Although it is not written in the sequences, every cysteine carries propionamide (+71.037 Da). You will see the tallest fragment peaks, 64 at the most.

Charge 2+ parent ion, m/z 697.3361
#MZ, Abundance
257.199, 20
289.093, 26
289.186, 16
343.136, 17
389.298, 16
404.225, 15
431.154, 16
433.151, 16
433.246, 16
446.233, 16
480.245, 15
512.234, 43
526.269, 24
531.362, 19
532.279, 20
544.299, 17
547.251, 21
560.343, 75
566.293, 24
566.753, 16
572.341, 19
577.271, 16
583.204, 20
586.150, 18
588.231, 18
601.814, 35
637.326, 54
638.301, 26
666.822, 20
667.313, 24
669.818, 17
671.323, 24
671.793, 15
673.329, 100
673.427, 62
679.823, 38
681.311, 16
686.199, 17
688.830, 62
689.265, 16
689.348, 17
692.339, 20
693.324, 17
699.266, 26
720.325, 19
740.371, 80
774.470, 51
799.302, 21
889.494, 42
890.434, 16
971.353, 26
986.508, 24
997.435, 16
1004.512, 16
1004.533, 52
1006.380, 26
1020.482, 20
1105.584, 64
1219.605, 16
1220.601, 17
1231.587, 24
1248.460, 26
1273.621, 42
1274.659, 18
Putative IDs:
- CNTDDTIGDLKK [99%]
Modifications: only the fixed ones; Mass error: +1.5 ppm; Bond coverage: 8 of 11; Organism: Homo sapiens; Neutral mass: 1392.658 Da; Residues the ladder does not order: G8-D9, L10-K12
Assigned peaks: 560.343 -> y5 | 673.427 -> y6 +I | 774.470 -> y7 +T | 889.494 -> y8 +D | 1004.533 -> y9 +D | 1105.584 -> y10 +T | 1219.605 -> y11 +N | 289.093 -> b2 +CN | 1006.380 -> b9 | 257.199 -> y2-H2O | 986.508 -> y9-H2O | 688.830 -> prec-NH3++ | 1220.601 -> y11 M+1

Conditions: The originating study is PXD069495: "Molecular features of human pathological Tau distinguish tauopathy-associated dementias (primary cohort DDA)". The biological source of the sample is Homo sapiens. The protease here was trypsin. Recorded on timsTOF Pro.